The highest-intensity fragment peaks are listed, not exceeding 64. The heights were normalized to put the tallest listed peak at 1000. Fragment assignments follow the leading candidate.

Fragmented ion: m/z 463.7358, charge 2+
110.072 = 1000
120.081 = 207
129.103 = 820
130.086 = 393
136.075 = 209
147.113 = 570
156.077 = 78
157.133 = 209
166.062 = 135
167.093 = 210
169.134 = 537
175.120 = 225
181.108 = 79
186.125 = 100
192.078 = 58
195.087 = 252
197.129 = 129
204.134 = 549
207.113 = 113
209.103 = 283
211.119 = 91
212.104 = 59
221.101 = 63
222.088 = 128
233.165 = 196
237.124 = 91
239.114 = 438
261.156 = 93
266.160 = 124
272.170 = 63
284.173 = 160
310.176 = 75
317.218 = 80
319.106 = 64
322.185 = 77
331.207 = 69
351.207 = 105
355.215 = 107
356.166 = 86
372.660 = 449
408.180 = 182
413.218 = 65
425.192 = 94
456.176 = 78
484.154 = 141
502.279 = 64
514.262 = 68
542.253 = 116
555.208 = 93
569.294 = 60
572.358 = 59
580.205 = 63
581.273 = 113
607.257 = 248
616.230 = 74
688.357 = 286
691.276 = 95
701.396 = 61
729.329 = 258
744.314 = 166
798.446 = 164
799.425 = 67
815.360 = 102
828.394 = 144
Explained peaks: 147.113 is y(1); 284.173 is y(2); 355.215 is y(3); 502.279 is y(4); 688.357 is y(5); 413.218 is y(6)++; 239.114 is b(2); 425.192 is b(3); 129.103 is y(1)-H2O; 130.086 is y(1)-NH3; 266.160 is y(2)-H2O; 221.101 is b(2)-H2O; 211.119 is a(2); 542.253 is int HWFA; 110.072 is Imm-H; 120.081 is Imm-F
Rank 1: THWFAHK
Conf.: very high, 99%
Elemental formula: C45H59N13O9 | Monoisotopic mass: 925.4559 Da | Backbone bonds with an ion: 6 of 6 | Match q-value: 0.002 | Source protein: Ankyrin repeat and MYND domain containing 2 (Ankmy2, A0ABK0LW01) | Measured neutral mass: 925.457 Da

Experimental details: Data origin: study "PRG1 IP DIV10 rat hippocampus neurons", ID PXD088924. Species sampled: Rattus norvegicus. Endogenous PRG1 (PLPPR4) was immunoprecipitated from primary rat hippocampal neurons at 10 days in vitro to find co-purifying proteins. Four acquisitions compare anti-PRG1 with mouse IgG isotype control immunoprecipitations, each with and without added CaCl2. The sample: material: primary hippocampal neurons, immunoprecipitate; time: 10 days in vitro. Proteolytic enzyme: trypsin. Spectra from Q Exactive HF-X. Fragment m/z values are singly charged equivalents where a charge could be assigned, and as recorded otherwise.